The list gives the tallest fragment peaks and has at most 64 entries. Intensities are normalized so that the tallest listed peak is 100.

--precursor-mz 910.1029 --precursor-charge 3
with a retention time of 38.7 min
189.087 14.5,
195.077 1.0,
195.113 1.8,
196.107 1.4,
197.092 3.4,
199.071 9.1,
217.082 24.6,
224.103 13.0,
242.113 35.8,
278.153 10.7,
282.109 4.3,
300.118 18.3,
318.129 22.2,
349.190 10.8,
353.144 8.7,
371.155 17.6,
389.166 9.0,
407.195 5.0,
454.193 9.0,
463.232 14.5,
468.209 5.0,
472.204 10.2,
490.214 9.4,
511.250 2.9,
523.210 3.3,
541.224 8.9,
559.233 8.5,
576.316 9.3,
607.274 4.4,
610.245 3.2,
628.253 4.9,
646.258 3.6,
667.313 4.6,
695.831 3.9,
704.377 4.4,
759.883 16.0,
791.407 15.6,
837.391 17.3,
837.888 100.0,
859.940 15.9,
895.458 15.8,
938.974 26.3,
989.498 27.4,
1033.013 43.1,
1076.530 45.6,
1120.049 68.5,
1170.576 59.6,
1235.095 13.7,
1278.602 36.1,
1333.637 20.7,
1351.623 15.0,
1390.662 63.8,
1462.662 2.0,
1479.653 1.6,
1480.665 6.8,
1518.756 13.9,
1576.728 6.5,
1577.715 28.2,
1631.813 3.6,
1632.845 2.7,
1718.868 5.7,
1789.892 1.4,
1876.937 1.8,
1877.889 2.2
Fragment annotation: 278.153 -> y2 +MK; 349.190 -> y3 +A; 463.232 -> y4 +N; 576.316 -> y5 +L; 704.377 -> y6 +Q; 791.407 -> y7 +S; 1333.637 -> y12; 1390.662 -> y13 +G; 695.831 -> y13^2; 1518.756 -> y14 +K; 759.883 -> y14^2; 1718.868 -> y16 +SL; 859.940 -> y16^2; 1789.892 -> y17 +A; 895.458 -> y17^2; 1876.937 -> y18 +S; 938.974 -> y18^2; 989.498 -> y19^2 +T; 1033.013 -> y20^2 +S; 1076.530 -> y21^2 +S; 1120.049 -> y22^2 +S; 1170.576 -> y23^2 +T; 1235.095 -> y24^2 +E; 1278.602 -> y25^2 +S; 389.166 -> b4; 490.214 -> b5 +T; 242.113 -> b3-H2O; 371.155 -> b4-H2O; 472.204 -> b5-H2O; 559.233 -> b6-H2O; 1576.728 -> b17-NH3; 189.087 -> int. TS; 199.071 -> int. SE-H2O; 217.082 -> int. SE; 300.118 -> int. TSE-H2O; 318.129 -> int. TSE
Candidates:
- ATSETSSSTSASLKGPTSQESQLNAMK - 99%
Formula: C109H186N32O47S
Explained intensity: 73%
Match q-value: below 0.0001
From protein: Integrator complex subunit 12 (Ints12, Q9D168)
Protein's organism: Mus musculus
Neutral mass: 2727.287 Da
Residues the ladder does not order: A1-T2, S12-L13, P16-E20, M26-K27

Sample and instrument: The sample analysed here came from Mus musculus. Conditions of this sample: material: nuclear extract; extract: GFP-trap immunoprecipitate. Cleavage enzyme: trypsin. Run on Q Exactive HF-X, fragmented with HCD.